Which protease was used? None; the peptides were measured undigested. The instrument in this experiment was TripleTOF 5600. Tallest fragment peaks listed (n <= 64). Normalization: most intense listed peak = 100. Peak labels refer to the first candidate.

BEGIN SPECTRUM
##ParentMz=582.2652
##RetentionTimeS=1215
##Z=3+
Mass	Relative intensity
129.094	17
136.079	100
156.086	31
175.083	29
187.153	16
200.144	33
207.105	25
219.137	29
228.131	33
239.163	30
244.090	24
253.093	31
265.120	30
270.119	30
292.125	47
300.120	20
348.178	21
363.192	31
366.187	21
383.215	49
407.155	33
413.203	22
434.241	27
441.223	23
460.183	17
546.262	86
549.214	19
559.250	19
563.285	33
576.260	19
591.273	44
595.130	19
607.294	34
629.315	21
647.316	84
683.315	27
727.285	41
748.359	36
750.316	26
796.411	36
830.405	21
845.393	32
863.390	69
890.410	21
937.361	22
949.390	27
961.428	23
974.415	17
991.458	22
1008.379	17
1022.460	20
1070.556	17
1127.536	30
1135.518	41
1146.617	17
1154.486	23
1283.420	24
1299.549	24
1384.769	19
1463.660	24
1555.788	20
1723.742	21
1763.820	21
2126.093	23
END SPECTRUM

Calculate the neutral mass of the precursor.
1743.774 Da, found by subtracting 1.00728 from the m/z and multiplying the difference by 3.

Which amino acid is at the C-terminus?
H, histidine.

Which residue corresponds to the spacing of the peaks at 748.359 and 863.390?
A difference of 115.031 is observed; it matches aspartate (D), residue mass 115.027.

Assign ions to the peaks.
270.119 [y2 +NH]; 546.262 [y4 +YI]; 647.316 [y5 +T]; 748.359 [y6 +T]; 863.390 [y7 +D]; 991.458 [y8 +Q]; 228.131 [b3 +GGI]; 591.273 [b6 +YAE]; 253.093 [y2-NH3]; 265.120 [y4-NH3++]; 629.315 [y5-H2O]; 845.393 [y7-H2O]; 974.415 [y8-NH3]; 750.316 [y12-H2O++]; 576.260 [p-H2O+++]; 407.155 [int YQD]

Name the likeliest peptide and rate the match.
GGIYAEYQDTTYINH (confidence 0.99)

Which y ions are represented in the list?
y2, y4, y5, y6, y7 and y8.

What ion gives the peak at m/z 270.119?
Ion y2 is the peak at m/z 270.119: the last 2 residues (NH), charge 1+.